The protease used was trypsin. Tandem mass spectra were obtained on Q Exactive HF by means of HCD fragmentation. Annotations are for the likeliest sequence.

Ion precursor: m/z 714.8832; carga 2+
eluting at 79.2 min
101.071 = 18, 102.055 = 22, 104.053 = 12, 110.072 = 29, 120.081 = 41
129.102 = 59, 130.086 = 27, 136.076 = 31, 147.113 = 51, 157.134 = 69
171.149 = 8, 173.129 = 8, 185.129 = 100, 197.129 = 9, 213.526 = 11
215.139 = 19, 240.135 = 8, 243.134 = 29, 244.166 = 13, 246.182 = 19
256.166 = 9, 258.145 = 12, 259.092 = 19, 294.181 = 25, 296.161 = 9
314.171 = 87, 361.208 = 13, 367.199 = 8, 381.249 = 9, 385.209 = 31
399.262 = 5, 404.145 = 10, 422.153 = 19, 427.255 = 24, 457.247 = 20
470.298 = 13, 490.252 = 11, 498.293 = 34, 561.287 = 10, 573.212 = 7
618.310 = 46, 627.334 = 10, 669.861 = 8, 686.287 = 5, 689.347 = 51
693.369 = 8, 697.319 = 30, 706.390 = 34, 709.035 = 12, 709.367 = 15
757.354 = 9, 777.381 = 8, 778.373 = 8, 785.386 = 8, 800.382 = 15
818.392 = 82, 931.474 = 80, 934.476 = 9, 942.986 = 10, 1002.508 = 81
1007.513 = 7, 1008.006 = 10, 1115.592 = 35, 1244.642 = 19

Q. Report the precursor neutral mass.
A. 1427.752 Da, found by subtracting 1.00728 from the m/z and multiplying the difference by 2.

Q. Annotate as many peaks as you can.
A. 147.113 (y1+); 246.182 (y2+); 361.208 (y3+); 490.252 (y4+); 561.287 (y5+); 618.310 (y6+); 689.347 (y7+); 818.392 (y8+); 931.474 (y9+); 1002.508 (y10+); 1115.592 (y11+); 1244.642 (y12+); 185.129 (b2+); 314.171 (b3+); 427.255 (b4+); 498.293 (b5+); 129.102 (y1-H2O+); 130.086 (y1-NH3+); 800.382 (y8-H2O+); 296.161 (b3-H2O+); 157.134 (a2+); 399.262 (a4+); 470.298 (a5+); 215.139 (int(LE-CO)); 243.134 (int(LE)); 385.209 (int(AIEA)); 102.055 (immonium E)

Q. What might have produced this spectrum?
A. ALELAIEAGAEDVK [0.99]

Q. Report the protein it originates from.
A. Translational activator of cytochrome c oxidase 1 (Taco1, Q8K0Z7), residues 203 to 216.

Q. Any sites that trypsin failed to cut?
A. None were missed.

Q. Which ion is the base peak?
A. m/z 185.129 corresponds to b2+, i.e. the first 2 residues (AL), charge 1+.